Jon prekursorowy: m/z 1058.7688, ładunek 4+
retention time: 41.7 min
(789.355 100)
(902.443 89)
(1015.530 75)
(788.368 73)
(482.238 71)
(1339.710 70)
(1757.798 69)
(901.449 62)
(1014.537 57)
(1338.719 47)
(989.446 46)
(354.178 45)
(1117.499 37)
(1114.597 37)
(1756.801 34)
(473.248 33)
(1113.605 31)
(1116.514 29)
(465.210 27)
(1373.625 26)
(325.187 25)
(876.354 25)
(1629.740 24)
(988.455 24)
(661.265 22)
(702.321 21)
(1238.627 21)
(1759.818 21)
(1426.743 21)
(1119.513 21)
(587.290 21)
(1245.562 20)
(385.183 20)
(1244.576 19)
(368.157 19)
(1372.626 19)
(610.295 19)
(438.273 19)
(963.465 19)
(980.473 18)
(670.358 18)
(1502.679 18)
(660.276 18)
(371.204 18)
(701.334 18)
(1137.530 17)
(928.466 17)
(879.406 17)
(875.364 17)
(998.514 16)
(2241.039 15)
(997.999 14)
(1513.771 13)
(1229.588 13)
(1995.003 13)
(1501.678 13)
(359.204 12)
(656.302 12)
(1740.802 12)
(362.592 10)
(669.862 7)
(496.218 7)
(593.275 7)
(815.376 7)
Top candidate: HGSTNYSQLQQQQQQPQQQPQQQSSPQVIISN[Deamidated]NNSPR [very low, 35%]; HGSTN[Deamidated]YSQLQQQQQQPQQQPQQQSSPQVIISNNNSPR [very low, 25%]; HGSTNYSQ[Deamidated]LQQQQQQPQQQPQQQSSPQVIISNNNSPR [very low, 10%]
Observed mass: 4231.046 Da
Assignments for the first candidate:
ion	m/z
y7	789.355
y8	902.443
y9	1015.530
int. QQQP	482.238
y12	1339.710
b15 isotope	1757.798
int. QQP	354.178
y10	1114.597
b15	1756.801
y4	473.248
b10	1116.514
b12 isotope	1373.625
int. PQV	325.187
b9	988.455
y6	702.321
y22++	1238.627
y13	1426.743
b19++	1119.513
y5	587.290
int. QQQ	385.183
b11	1244.576
b12	1372.626
int. PQVI	438.273
y12++	670.358
b6	660.276
b8	875.364
y9-NH3	998.514
y18++	997.999
y14	1513.771
y18	1995.003
y3	359.204
int. PQQQSS	656.302

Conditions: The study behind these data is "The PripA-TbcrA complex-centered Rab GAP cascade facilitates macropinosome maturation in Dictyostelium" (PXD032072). The biological source of the sample is Dictyostelium discoideum. Digested with trypsin. Fragment spectra were generated by HCD and measured on Q Exactive.